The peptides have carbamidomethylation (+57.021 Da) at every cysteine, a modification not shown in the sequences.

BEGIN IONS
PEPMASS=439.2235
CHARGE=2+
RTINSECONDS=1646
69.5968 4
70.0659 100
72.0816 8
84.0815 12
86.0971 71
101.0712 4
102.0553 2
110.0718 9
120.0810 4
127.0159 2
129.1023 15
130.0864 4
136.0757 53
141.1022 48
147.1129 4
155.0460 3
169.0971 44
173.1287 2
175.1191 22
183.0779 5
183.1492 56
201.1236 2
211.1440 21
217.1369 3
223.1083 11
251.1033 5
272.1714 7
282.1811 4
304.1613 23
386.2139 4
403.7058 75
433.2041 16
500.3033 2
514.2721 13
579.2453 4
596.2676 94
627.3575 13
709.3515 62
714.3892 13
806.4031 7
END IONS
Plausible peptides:
  APIYEER [99%]
Theoretical neutral mass: 876.4341 Da; Bond coverage: 6 of 6; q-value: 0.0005
Fragment ions:
m/z 70.0659: immonium P
m/z 86.0971: immonium L/I
m/z 102.0553: immonium E
m/z 136.0757: immonium Y
m/z 141.1022: a2
m/z 169.0971: b2
m/z 175.1191: y1
m/z 183.1492: int(PI-CO)
m/z 211.1440: int(PI)
m/z 282.1811: b3
m/z 304.1613: y2
m/z 403.7058: y6²⁺
m/z 433.2041: y3
m/z 579.2453: y4-NH3
m/z 596.2676: y4
m/z 709.3515: y5
m/z 806.4031: y6

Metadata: Organism: Methylocystis hydrogenophila. Experimental condition: strain: SC2; material: cells. The protease used was trypsin. Mass spectrometer: Q Exactive.